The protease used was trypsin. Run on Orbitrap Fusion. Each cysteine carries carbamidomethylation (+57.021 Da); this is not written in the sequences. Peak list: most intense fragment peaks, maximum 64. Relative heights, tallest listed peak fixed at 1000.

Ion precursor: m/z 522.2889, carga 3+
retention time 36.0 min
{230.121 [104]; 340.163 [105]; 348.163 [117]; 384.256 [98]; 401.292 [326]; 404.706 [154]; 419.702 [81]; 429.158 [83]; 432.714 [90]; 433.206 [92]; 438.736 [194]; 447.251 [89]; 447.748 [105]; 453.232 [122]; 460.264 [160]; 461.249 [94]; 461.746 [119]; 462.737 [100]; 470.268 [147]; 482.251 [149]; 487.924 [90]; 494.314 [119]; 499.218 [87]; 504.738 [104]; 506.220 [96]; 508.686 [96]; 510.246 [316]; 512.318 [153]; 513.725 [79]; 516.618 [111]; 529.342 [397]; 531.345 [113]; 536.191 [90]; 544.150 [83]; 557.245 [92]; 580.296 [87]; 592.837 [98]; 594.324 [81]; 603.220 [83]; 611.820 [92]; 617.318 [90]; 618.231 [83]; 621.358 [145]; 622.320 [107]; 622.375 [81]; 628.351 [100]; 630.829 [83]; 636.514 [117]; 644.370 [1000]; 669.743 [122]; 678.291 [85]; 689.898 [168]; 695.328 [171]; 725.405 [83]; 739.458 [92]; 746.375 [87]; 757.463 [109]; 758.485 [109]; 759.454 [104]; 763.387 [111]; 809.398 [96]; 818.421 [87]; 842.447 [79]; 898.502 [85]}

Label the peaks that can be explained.
y3 +LLR = 401.292, y4 +Q = 529.342, y5 +D = 644.370, y6 +I = 757.463, y10 2+ = 621.358, y11 2+ +H = 689.898, y11 3+ = 460.264, b4 = 580.296, b5 +D = 695.328, b5 2+ = 348.163, b6 2+ +L = 404.706, b7 2+ +I = 461.249, y3-NH3 = 384.256, y4-NH3 = 512.318, y6-H2O = 739.458, b5-NH3 = 678.291, b8-NH3 2+ = 510.246, b10-NH3 2+ = 630.829, precursor-NH3 3+ = 516.618

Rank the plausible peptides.
  WHKQDLIDQLLR (prob. 0.99)